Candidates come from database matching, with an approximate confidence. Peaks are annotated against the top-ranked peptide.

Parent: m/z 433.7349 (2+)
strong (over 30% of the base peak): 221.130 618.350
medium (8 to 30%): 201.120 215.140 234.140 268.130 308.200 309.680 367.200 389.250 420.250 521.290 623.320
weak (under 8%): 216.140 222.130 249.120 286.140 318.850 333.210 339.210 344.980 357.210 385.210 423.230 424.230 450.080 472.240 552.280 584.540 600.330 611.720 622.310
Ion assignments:
mz,ion
333.210,y3 +VSK
420.250,y4 +S
521.290,y5 +T
618.350,y6 +P
309.680,y6++
249.120,b2 +TF
600.330,y6-H2O
221.130,a2
268.130,int. PTS-H2O
286.140,int. PTS
385.210,int. PTSV
472.240,int. PTSVS
Peptide matches:
#1 TFPTSVSK, probability 0.95
Molecular formula: C39H63N9O13 | Precursor mass error: +0.8 ppm | Intensity explained: 65% | Cleavages seen: 4 of 7 | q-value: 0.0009 | Neutral mass: 865.455 Da | Residues the ladder does not order: T1-F2, V6-K8

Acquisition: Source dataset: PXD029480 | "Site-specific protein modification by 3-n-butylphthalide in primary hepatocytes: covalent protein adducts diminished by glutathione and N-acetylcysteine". In terms of species, the sample is from Rattus norvegicus. Digestion protease: trypsin. Instrument | Q Exactive HF-X.